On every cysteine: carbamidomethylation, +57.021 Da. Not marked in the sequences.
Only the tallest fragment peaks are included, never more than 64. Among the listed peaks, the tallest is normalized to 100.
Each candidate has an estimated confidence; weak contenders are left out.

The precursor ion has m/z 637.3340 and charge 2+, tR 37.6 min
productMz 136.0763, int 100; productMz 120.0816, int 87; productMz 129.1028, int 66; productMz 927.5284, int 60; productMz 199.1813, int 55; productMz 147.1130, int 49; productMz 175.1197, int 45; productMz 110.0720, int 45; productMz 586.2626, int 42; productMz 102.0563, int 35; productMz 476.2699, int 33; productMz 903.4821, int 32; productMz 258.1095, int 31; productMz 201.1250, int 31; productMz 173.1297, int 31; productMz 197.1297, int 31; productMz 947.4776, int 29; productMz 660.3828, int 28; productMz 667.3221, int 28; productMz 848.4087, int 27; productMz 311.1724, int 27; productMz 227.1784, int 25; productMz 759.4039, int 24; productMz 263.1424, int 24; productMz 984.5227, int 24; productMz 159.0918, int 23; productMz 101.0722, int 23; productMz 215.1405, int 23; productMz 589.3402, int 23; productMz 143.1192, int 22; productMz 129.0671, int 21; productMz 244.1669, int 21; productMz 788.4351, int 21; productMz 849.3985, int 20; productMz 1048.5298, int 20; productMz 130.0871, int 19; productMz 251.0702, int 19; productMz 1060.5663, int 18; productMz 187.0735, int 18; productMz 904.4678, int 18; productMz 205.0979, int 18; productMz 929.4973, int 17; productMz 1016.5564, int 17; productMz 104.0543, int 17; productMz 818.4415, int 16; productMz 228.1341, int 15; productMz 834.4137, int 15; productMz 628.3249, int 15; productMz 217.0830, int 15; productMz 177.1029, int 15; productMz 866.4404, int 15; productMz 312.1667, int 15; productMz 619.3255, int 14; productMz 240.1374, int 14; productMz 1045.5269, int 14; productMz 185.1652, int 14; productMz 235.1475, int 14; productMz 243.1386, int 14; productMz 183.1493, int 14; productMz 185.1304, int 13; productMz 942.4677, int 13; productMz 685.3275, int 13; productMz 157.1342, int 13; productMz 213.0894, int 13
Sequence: AGELDQALGRPF
Confidence: 0.99
Formula: C56H88N16O18
Intensity explained: 26%
Bond coverage: 8 of 11
From protein: Rhotekin (RTKN, Q9BST9)
Location: 368-379
Organism: Homo sapiens
Observed mass: 1272.653 Da
Peptide ends: one end was not made by the enzyme
Residues whose order the peaks leave open: A1-G2, G9-R10, P11-F12
Fragment ions: 101.0722 a2 | 102.0563 imm(E) | 120.0816 imm(F) | 129.0671 b2 | 258.1095 b3 | 263.1424 y2 | 476.2699 y4 | 589.3402 y5 | 628.3249 parent-H2O²⁺ | 660.3828 y6 | 667.3221 b7-H2O | 685.3275 b7 | 788.4351 y7 | 903.4821 y8 | 1016.5564 y9

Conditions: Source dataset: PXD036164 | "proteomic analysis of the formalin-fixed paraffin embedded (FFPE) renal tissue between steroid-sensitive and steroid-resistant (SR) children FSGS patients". Origin (species): Homo sapiens. Recorded for this sample: material: kidney biopsy, formalin-fixed paraffin-embedded; clinical group: focal segmental glomerulosclerosis (children). Enzyme used for proteolysis: trypsin. Mass spectrometer: Q Exactive HF. Fragmentation method: HCD.